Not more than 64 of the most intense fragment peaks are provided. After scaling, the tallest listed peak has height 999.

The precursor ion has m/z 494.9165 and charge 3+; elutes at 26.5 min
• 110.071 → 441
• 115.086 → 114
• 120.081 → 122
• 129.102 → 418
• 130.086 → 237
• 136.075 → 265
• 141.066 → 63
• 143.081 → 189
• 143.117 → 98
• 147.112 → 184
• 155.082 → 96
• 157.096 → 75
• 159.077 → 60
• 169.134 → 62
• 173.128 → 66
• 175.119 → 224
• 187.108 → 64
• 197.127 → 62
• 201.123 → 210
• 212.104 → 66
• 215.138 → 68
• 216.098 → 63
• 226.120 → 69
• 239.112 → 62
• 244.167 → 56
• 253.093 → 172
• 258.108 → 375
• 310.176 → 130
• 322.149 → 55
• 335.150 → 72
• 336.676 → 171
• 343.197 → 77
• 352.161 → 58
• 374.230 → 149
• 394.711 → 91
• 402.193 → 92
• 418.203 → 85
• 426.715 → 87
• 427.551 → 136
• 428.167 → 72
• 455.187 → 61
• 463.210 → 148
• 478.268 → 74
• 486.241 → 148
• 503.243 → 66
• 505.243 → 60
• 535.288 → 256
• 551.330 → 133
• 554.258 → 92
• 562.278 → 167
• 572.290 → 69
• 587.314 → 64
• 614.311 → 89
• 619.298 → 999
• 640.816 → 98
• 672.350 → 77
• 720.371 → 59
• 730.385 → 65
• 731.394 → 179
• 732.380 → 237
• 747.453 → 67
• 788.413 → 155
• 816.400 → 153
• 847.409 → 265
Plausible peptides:
1. TTHDVIGSHGPAYK | 99%
Elemental formula: C65H99N19O21
Mass error: +0.9 ppm
Bond coverage: 10 of 13
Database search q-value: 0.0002
Order taken from the database: G7-S8, P11-A12
Peaks accounted for: 147.11 y1 | 310.18 y2 | 478.27 y4 | 535.29 y5 | 672.35 y6 | 336.68 y6 2+ | 816.40 y8 | 572.29 y11 2+ | 640.82 y12 2+ | 427.55 y12 3+ | 455.19 b4 | 554.26 b5 | 503.24 b10 2+ | 129.10 y1-H2O | 130.09 y1-NH3 | 322.15 b3-H2O | 226.12 internal GPA | 352.16 internal HDV | 110.07 imm H | 136.08 imm Y

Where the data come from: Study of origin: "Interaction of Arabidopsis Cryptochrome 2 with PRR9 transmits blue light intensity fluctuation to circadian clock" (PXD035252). Taxon: Arabidopsis thaliana. Digested with trypsin. Instrument used: Orbitrap Fusion Lumos. Fragmentation used: HCD.